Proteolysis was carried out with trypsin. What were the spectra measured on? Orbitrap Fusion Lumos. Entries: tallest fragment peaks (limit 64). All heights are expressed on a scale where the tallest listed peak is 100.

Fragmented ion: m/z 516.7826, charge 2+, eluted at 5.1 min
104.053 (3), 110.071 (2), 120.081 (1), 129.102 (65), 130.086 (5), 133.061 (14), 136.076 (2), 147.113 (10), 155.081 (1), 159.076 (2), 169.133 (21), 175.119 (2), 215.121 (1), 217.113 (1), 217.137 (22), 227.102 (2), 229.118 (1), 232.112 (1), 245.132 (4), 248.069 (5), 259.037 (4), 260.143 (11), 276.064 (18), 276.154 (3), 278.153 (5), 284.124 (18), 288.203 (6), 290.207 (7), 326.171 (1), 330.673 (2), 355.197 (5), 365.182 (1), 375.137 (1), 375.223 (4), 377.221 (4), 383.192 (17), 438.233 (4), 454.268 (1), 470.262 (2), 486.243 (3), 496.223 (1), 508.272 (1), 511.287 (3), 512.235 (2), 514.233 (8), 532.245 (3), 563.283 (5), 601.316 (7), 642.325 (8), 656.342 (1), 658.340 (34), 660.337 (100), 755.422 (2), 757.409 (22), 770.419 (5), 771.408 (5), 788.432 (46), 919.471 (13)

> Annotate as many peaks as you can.
147.11,y1 +K
278.15,y2 +M
377.22,y3 +V
563.28,y5 +GE
660.34,y6 +P
330.67,y6++
788.43,y7 +K
919.47,y8 +M
245.13,b2 +LM
656.34,b6
129.10,y1-H2O
130.09,y1-NH3
260.14,y2-H2O
642.33,y6-H2O
770.42,y7-H2O
771.41,y7-NH3
217.14,a2
508.27,prec-NH3++
155.08,int(PG)
229.12,int(EV)
284.12,int(PGE)
383.19,int(PGEV)
514.23,int(PGEVM)
104.05,Imm-M

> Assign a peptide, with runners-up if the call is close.
LMKPGEVMK
Confidence: 99%